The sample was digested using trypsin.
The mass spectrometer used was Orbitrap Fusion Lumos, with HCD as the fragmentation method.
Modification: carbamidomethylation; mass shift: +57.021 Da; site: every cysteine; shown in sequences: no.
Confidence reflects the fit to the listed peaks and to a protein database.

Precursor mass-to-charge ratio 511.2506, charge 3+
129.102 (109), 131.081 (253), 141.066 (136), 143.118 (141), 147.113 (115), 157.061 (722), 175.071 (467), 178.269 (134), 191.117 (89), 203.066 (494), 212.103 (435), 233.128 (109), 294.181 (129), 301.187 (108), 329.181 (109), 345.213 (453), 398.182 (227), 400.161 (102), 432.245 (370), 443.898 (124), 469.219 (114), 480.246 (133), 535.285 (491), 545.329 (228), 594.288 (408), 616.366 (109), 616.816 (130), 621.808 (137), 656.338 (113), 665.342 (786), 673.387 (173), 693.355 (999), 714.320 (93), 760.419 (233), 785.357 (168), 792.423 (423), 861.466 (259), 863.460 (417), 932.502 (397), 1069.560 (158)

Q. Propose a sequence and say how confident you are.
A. SDPYHATSGALSPTK
Estimated probability: 99%

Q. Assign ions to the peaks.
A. 665.342 is y13^2+, 203.066 is b2, 535.285 is y11^2+, 175.071 is a2, 345.213 is y3, 932.502 is y10, 432.245 is y4, 861.466 is y9, 760.419 is y8, 545.329 is y5, 398.182 is PYH internal, 673.387 is y7, 1069.560 is y11, 616.816 is y12^2+, 443.898 is y13^3+, 147.113 is y1, 469.219 is PYHA internal, 656.338 is y13-H2O^2+, 616.366 is y6, 129.102 is y1-H2O
Likely co-fragmented peptide: GTAVVNGEFK/2 at m/z 511.27, with 294.181 is y2, 329.181 is b4, 480.246 is y4, 594.288 is y5, 693.355 is y6, 792.423 is y7, 863.460 is y8